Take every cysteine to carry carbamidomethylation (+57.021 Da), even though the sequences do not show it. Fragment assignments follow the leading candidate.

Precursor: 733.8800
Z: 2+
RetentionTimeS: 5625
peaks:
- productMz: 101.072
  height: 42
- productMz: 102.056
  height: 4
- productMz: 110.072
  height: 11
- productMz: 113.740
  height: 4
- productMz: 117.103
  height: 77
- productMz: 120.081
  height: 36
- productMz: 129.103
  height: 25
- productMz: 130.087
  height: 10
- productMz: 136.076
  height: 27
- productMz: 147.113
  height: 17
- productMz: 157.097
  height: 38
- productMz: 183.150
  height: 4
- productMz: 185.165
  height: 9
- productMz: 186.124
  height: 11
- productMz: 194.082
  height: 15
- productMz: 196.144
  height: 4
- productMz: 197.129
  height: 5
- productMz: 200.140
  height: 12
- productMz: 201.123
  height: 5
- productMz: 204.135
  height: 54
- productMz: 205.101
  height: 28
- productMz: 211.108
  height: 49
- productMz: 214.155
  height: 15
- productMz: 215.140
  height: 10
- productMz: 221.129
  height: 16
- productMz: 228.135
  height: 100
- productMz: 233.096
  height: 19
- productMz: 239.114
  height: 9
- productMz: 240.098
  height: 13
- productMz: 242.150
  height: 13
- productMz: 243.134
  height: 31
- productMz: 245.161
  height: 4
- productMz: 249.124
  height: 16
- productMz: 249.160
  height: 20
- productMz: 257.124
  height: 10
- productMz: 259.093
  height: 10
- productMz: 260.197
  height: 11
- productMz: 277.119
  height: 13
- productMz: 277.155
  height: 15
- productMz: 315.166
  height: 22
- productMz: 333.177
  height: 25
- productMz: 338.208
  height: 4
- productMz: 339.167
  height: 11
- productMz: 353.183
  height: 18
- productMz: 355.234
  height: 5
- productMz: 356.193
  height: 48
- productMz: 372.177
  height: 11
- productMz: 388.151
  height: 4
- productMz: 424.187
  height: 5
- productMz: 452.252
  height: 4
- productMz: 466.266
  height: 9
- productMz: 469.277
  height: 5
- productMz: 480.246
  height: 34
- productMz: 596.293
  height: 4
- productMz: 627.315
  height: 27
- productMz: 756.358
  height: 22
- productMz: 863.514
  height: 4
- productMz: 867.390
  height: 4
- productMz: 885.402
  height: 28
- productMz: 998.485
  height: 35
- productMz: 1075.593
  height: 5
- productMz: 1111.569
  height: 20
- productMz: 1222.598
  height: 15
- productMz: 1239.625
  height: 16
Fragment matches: no assignments
Ranking: not identified
Observed mass: 1465.745 Da

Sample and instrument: The proteins underwent trypsin digestion. The spectra were recorded on Q Exactive.